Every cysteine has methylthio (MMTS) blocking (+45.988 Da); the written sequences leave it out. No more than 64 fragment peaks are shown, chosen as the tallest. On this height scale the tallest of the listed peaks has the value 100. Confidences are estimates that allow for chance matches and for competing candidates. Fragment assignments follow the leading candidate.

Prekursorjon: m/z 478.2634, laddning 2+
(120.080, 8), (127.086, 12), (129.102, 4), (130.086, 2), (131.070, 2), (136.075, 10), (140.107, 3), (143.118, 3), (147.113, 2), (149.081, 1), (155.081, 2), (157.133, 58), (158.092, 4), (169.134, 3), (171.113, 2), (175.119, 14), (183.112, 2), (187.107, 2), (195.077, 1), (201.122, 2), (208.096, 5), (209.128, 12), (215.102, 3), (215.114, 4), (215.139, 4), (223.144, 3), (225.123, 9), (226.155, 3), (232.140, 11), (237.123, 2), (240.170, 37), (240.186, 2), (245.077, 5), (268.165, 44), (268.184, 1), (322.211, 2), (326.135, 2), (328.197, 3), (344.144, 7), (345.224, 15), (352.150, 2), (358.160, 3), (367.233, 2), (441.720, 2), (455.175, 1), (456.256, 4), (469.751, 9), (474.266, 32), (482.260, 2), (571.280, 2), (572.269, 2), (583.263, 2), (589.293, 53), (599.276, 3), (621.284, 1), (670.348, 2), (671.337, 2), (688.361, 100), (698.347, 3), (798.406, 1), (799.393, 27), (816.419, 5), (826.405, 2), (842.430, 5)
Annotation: 688.361 (y6+); 589.293 (y5+); 268.165 (b2+); 240.170 (a2+); 474.266 (y4+); 799.393 (y7-NH3+); 345.224 (y3+); 175.119 (y1+); 232.140 (y2+); 469.751 (parent-NH3++); 344.144 (VDE internal); 816.419 (y7+); 245.077 (DE internal); 158.092 (y1-NH3+); 456.256 (y4-H2O+); 215.114 (y2-NH3+); 328.197 (y3-NH3+); 215.102 (VD internal); 143.118 (IG-CO internal); 358.160 (DEI internal); 140.107 (b1+); 367.233 (b3+); 572.269 (y5-NH3+); 171.113 (IG internal); 187.107 (VD-CO internal); 671.337 (y6-NH3+); 670.348 (y6-H2O+); 326.135 (VDE-H2O internal); 482.260 (b4+); 571.280 (y5-H2O+); 798.406 (y7-H2O+)
First choice: [Delta:H(2)C(2)]-LQVDEIGR
Match probability: 0.90
Other possibilities: none
Modifications: an acetaldehyde adduct on the N-terminus
Error: -1.3 ppm
Cleavages seen: 7 of 7
Protein match: ATP synthase subunit alpha, mitochondrial (ATPA, P26854)
Protein's organism: Marchantia polymorpha
Neutral mass: 954.512 Da
Order taken from the database: none

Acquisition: The sample material stems from Marchantia polymorpha. Protease: trypsin. Spectra from Orbitrap Exploris 480, fragmentation method HCD.